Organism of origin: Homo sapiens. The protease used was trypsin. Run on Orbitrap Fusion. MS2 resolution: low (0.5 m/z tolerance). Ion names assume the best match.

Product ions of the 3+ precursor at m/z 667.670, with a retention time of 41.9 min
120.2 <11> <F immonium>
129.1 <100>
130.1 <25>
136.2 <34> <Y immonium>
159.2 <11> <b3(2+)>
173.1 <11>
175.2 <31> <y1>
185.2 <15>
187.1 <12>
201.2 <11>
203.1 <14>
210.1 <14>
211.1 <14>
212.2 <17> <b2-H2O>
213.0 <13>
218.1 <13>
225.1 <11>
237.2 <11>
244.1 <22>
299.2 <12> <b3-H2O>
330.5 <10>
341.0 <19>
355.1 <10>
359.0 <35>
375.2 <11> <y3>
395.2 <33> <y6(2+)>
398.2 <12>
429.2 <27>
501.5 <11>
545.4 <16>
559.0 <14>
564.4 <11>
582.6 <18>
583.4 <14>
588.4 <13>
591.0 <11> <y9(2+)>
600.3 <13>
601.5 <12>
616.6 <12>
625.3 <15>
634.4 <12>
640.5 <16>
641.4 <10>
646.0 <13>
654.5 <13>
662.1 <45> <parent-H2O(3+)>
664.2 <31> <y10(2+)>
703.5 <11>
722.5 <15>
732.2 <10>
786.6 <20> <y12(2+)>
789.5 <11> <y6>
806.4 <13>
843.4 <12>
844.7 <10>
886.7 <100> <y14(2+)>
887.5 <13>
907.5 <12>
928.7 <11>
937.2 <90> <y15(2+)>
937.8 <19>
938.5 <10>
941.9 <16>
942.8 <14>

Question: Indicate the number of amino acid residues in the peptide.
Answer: Residue count: 16.

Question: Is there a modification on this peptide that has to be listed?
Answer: Modifications to report: none.

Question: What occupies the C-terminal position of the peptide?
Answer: R (arginine).

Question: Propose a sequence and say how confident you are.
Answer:
1. KTSLEDFYLDEERTVR, probability 99%

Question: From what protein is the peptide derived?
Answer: Pigment epithelium-derived factor (SERPINF1, P36955), residues 225 to 240.

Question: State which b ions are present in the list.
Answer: b3.